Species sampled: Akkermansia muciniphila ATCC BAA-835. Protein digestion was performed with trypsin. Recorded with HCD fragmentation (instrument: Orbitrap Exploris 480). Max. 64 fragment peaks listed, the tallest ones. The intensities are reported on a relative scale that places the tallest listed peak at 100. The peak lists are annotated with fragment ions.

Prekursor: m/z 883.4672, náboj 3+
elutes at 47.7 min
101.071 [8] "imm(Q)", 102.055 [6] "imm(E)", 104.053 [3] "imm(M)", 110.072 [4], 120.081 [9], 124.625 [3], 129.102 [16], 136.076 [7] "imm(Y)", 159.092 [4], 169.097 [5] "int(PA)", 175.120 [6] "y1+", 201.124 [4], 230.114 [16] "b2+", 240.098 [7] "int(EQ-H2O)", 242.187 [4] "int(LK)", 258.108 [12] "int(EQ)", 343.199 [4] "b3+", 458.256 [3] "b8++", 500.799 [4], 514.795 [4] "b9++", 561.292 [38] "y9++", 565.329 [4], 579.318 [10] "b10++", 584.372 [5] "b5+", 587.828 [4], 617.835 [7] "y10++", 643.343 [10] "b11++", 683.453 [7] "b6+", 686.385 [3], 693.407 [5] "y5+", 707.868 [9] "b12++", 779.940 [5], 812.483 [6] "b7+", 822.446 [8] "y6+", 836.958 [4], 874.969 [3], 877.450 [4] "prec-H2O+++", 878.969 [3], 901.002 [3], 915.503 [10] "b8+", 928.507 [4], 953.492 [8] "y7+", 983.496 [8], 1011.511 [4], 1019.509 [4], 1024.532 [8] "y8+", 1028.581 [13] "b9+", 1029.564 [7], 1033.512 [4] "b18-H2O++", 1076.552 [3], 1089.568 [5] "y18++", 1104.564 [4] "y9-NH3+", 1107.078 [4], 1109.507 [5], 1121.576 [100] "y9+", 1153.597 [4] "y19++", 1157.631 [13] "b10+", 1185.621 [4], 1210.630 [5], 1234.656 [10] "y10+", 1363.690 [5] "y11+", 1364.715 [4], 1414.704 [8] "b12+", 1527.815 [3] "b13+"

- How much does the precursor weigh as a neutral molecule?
  2647.380 Da; that is (m/z − 1.00728) times 3.

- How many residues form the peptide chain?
  A total of 22 residues.

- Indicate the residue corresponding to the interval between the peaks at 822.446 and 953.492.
  Gap of 131.046 observed, consistent with residue mass 131.040 for methionine (M).

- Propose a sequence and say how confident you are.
  - TQLKLVECIEQELPAMEQYVKR 99%

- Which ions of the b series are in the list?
  b2, b3, b5, b6, b7, b8, b9, b10, b11, b12 and b13.

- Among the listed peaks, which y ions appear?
  y1, y5, y6, y7, y8, y9, y10, y11, y18 and y19.

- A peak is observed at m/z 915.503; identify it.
  You are looking at b8+ at m/z 915.503, which corresponds to the first 8 residues (TQLKLVEC), charge 1+.

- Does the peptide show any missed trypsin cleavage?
  2, located after K4 and K21.